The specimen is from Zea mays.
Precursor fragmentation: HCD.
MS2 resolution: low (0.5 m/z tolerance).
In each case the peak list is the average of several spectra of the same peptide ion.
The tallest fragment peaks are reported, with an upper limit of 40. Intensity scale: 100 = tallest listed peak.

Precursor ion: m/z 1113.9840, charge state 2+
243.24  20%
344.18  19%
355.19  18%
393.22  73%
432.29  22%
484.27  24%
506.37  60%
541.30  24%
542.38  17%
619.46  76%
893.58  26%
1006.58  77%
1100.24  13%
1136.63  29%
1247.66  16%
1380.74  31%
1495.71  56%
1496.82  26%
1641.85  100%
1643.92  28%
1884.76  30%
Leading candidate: NEVGWFDDEENSADILSMR
Confidence in the match: 0.90
Modifications: none | Formula: C94H139N25O36S | Intensity explained: 55% | Order taken from the database: N1-V3, G4-W5, F6-E10, N11-D14, S17-R19
Identified fragments:
  393.22 y3
  506.37 y4
  619.46 y5
  1006.58 y9
  1641.85 y14
  1884.76 y16
  1247.66 y11-NH3